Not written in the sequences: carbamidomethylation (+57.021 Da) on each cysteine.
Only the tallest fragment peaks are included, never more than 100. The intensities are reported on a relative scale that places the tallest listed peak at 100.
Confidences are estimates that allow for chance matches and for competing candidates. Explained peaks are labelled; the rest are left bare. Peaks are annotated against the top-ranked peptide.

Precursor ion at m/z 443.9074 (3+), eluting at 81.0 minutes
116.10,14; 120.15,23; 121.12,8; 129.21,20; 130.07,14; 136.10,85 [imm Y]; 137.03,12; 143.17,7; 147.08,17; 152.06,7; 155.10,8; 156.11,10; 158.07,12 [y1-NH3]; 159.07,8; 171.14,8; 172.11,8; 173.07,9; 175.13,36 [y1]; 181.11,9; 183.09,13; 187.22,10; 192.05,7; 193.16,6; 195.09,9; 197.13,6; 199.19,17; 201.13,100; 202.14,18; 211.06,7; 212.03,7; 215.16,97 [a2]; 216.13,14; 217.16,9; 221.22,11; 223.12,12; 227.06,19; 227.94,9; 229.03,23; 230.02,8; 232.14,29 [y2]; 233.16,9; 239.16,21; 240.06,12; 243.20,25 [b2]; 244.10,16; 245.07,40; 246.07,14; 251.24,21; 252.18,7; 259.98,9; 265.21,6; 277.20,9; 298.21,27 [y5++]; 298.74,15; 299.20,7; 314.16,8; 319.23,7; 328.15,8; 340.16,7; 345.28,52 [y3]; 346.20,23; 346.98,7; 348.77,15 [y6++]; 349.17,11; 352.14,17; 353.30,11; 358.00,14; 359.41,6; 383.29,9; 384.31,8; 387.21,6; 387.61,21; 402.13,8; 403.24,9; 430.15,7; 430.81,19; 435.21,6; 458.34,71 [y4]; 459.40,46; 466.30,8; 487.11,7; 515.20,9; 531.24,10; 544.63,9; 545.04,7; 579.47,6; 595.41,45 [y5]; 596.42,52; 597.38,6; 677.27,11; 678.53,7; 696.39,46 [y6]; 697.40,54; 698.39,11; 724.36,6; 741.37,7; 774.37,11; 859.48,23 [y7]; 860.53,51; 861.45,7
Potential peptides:
- LEDIYTHLIGR [99%]
Formula: C60H96N16O18
Explained intensity: 32%
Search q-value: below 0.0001
Protein match: Cysteinyl-tRNA ligase anticodon binding domain-containing protein (AB1Y20_007417, A0AB34IW13)
Location: 374-384
Taxon: Prymnesium parvum
Neutral mass: 1328.700 Da
Stretches of unproven order: L1-E2, D3-I4

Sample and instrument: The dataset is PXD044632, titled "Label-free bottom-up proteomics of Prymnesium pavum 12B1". Sample species: Prymnesium parvum. Recorded for this sample: strain: 12B1; material: lyophilized cell pellet; extract: tryptic peptides (urea/SDS lysate). Enzyme: trypsin. Which instrument and fragmentation? Orbitrap Fusion and HCD. Fragment m/z values are accurate only to about 0.5.